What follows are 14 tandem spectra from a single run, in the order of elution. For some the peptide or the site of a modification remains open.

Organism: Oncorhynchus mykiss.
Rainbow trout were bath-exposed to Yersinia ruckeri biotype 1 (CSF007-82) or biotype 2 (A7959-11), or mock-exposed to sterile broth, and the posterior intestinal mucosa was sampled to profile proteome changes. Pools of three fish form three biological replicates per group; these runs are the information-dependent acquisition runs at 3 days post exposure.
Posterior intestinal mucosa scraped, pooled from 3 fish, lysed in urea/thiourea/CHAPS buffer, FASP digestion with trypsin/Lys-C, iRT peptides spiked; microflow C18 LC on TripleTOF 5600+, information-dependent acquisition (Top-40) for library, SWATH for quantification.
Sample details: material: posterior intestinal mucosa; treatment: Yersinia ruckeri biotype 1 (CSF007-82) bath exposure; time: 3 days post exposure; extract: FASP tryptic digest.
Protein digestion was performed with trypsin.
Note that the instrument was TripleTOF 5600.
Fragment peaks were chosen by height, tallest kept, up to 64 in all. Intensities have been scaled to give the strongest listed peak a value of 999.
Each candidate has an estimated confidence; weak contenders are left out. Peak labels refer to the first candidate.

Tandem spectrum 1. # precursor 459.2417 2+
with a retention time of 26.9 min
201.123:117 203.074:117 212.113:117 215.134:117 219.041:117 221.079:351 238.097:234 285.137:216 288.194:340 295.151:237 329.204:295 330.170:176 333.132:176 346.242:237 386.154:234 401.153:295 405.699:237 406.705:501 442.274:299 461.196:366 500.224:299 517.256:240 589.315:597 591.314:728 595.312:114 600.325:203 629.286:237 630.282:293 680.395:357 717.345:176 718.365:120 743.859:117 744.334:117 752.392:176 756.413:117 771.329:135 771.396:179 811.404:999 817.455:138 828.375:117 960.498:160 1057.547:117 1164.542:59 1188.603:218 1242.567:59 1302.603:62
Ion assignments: none
Call: unknown

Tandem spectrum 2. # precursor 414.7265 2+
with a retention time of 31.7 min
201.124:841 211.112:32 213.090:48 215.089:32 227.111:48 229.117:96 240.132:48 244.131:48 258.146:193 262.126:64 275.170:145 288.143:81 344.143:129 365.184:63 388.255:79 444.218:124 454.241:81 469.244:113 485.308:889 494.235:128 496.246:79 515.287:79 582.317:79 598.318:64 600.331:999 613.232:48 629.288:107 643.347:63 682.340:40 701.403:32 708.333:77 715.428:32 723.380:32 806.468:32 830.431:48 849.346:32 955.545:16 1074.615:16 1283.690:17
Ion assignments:
y2 +QK	275.170
y3 +I	388.255
y4 +P	485.308
y5 +D	600.331
b2 +DL	229.117
b3 +D	344.143
b6 +PIQ	682.340
y2-NH3	258.146
y5-H2O	582.317
a2	201.124
Call: DLDPIQK, probability 0.80

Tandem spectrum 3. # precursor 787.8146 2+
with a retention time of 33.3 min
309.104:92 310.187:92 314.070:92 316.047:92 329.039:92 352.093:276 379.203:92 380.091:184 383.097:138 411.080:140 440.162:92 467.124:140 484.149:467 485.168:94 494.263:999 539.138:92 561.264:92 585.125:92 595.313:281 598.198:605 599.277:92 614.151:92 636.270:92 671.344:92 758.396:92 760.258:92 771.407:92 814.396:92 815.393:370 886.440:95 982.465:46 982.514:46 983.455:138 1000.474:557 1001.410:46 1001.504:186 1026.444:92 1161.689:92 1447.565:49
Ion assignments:
y5	595.313
y6 +Y	758.396
Call: MFMC[Carbamidomethyl]C[Carbamidomethyl]SYVFSSR, probability 0.60

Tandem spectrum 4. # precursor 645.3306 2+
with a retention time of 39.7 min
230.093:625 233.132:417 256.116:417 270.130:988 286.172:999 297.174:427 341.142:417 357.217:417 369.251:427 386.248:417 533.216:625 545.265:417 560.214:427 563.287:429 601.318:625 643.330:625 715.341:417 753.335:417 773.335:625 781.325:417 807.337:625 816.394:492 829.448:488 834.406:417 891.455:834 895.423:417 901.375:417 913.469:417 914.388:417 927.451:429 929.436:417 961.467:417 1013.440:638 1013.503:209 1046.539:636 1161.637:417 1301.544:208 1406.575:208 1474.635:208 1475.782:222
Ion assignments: none
Call: no confident match

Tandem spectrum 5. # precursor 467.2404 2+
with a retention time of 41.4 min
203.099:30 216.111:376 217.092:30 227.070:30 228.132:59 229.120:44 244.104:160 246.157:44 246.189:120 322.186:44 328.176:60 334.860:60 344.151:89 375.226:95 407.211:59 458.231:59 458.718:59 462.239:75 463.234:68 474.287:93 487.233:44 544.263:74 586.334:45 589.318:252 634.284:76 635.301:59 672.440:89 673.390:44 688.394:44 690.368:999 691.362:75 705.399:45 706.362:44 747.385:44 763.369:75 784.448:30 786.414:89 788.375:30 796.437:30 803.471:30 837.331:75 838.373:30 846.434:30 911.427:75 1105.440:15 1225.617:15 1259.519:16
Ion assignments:
y3 +EVK	375.226
y4 +V	474.287
y5 +D	589.318
y6 +T	690.368
b2 +GW	244.104
a2	216.111
p-H2O++	458.231
p-NH3++	458.718
internal VE	229.120
Call: GWTDVEVK, probability 0.60

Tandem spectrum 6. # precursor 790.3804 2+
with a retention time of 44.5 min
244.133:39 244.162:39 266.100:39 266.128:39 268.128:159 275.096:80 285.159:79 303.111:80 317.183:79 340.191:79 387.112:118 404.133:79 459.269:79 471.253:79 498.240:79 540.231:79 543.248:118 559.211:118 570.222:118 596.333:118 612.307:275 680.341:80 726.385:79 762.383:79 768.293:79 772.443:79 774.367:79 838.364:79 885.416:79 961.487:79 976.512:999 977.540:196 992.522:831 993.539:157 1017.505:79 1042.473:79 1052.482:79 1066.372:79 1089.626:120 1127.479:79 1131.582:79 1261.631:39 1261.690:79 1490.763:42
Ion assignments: none
Call: no confident match

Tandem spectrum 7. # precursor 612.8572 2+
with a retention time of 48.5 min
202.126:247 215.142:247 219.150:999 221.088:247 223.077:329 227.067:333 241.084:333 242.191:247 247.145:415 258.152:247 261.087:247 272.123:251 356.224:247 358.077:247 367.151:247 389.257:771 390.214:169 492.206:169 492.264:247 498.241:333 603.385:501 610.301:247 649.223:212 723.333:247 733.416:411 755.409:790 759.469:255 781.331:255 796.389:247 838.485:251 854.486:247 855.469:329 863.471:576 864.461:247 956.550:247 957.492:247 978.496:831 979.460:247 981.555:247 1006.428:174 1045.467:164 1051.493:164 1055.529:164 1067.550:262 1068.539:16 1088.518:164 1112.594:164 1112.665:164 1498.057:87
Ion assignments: none
Call: none found

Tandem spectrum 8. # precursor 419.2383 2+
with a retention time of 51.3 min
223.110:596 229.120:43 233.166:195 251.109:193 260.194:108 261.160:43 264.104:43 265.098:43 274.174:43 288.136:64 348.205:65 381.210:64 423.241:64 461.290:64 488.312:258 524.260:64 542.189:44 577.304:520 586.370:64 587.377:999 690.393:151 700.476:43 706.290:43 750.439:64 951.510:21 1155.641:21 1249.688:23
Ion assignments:
y2 +LK	260.194
y4 +DL	488.312
y5 +V	587.377
y6 +Y	750.439
a2	223.110
internal DL	229.120
Call: SYVDLLK, probability 0.60; alternatively SYVDILK, probability 0.25

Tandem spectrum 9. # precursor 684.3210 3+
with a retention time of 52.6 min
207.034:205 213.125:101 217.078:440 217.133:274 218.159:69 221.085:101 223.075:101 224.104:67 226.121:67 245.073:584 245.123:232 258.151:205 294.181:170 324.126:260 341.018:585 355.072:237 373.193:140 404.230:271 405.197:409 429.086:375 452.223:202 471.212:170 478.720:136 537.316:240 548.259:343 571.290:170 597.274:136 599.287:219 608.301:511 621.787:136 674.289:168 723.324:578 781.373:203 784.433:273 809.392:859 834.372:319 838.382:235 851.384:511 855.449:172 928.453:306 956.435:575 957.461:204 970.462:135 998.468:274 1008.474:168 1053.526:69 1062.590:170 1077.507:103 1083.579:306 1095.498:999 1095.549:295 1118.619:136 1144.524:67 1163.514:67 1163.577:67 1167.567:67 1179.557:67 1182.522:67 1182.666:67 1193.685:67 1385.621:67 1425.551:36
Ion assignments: none
Call: no peptide assigned

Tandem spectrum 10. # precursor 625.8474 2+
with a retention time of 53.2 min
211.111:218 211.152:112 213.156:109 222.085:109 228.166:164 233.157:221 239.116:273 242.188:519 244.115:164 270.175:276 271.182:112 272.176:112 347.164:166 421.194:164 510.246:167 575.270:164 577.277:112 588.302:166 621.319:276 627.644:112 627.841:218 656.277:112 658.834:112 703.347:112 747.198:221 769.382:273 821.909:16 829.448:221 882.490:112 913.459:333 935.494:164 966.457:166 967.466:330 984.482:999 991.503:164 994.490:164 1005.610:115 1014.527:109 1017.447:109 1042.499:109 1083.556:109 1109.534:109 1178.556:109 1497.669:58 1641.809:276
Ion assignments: none
Call: unknown

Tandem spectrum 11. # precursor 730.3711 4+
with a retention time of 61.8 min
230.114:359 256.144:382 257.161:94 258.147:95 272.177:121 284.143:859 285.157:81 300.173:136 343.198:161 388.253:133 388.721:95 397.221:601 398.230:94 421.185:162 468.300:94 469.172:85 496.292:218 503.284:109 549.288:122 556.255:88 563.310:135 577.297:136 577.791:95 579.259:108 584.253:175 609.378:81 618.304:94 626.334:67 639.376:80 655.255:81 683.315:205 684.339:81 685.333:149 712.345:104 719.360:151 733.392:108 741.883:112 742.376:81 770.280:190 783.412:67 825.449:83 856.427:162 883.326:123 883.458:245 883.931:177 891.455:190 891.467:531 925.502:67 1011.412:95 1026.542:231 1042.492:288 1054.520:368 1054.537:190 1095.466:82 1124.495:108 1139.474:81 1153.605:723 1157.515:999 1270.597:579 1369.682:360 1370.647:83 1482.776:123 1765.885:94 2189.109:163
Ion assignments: none
Call: not identified

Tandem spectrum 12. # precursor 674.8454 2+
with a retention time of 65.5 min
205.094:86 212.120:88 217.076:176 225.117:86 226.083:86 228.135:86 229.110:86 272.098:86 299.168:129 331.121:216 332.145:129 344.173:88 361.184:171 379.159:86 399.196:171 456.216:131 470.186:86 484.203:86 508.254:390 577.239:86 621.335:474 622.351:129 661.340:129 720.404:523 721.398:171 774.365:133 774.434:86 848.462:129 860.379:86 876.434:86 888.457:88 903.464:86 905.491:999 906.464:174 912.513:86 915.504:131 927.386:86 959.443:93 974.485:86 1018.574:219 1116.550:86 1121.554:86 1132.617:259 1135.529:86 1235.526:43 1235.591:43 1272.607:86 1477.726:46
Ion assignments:
y11	1121.554
y12 +N	1235.591
b2 +IN	228.135
b9	903.464
b10 +A	974.485
Call: INFSDALAAAEAR, probability 0.55

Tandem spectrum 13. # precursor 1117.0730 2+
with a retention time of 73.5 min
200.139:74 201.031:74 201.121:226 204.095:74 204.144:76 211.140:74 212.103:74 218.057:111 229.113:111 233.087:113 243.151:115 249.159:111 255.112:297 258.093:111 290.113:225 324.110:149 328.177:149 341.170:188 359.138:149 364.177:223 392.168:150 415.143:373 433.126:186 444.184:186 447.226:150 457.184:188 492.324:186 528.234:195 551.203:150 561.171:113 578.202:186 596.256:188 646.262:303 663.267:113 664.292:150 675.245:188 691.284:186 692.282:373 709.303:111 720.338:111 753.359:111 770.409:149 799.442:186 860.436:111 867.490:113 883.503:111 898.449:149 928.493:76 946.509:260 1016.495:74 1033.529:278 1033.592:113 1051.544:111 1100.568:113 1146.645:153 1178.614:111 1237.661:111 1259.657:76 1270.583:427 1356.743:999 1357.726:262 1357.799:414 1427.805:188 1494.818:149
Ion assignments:
y8	946.509
y9 +S	1033.529
y10 +L	1146.645
y12 +PI	1356.743
y13 +A	1427.805
b6	709.303
y8-H2O	928.493
b5-H2O	578.202
b6-H2O	691.284
b6-NH3	692.282
Call: YC[Carbamidomethyl]GNTIPAPILSSSNALWIR, probability 0.85
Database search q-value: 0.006
Order not fixed by the main ion series: Y1-I6, P9-I10, S13-R20

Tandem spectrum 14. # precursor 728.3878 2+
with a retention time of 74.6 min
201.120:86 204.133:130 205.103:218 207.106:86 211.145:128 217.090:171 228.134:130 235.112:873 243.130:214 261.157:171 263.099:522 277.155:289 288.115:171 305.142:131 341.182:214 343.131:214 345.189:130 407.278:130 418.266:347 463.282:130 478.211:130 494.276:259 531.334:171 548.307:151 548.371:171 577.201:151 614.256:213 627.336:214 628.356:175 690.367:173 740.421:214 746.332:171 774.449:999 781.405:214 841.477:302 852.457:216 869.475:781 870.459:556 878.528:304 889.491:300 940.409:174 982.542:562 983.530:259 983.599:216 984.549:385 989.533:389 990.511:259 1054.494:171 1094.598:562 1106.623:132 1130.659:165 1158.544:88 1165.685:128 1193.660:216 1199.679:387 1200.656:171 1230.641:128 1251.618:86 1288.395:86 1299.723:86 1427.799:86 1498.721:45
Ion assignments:
y2 +GK	204.133
y4 +TL	418.266
y8	878.528
y10 +SE	1094.598
y11 +V	1193.660
b2 +DF	263.099
a2	235.112
Call: DFVSEAYLLTLGK, probability 0.50